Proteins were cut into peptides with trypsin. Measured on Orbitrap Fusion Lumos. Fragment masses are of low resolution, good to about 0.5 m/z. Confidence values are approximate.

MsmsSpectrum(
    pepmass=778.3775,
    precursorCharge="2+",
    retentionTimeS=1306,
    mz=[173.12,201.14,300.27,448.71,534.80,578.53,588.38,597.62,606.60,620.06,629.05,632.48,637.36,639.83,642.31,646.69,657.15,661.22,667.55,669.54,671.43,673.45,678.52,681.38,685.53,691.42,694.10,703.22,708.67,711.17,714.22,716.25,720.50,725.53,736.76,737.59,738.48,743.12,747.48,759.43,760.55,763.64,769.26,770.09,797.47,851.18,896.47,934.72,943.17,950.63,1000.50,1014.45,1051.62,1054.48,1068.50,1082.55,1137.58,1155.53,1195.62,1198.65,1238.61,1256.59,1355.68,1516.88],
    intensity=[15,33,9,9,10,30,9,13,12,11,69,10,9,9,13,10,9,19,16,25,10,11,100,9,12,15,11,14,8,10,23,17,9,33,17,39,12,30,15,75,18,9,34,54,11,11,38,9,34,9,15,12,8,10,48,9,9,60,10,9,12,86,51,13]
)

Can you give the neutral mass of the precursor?
Result 1554.740 Da; calc: (m/z − 1.00728) × 2.

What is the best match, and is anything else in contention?
TVVTSD[+57.0215]HGNNLGER (90%)

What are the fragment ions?
678.52 y12++, 1256.59 y11, 759.43 y7, 629.05 y11++, 1155.53 y10, 1355.68 y12, 1068.50 y9, 896.47 y8, 769.26 p-H2O++, 201.14 b2, 578.53 y10++, 760.55 y7 13C, 173.12 a2, 691.42 b13++, 642.31 b6-H2O, 1238.61 y11-H2O, 797.47 b7, 534.80 y9++, 1195.62 b11, 1054.48 a10, 588.38 y5, 1082.55 b10, 300.27 b3, 448.71 y8++

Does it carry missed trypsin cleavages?
No missed cleavages.

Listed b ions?
b2, b3, b7, b10, b11 and b13.